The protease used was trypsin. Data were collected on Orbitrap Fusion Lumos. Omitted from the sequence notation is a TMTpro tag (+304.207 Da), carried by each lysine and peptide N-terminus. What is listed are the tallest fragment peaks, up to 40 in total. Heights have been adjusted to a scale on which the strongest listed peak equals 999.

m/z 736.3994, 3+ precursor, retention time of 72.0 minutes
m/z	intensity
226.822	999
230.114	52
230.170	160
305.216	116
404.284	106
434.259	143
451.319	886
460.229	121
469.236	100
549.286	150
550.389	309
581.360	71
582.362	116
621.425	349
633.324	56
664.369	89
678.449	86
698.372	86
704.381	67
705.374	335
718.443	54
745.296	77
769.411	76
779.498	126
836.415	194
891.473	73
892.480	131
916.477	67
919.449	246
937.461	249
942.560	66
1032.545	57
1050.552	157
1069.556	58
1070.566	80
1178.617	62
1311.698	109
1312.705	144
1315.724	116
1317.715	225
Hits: {"EN[+0.9840]GVMTLQSYTQVK": 0.99}
Modifications: deamidation on N2; Calculated monoisotopic mass: 2206.1801 Da; Matched intensity: 48%; Cleavages seen: 12 of 13; Measured neutral mass: 2206.176 Da
Annotated peaks: y1 451.32, y2 550.39, y3 678.45, y4 779.50, y5 942.56, b1 434.26, b2 549.29, b4 705.37, b5 836.42, b6 937.46, b7 1050.55, b8 1178.62, b6-H2O 919.45, b7-H2O 1032.55, internal-TQ 230.11, cleaved tag 305.22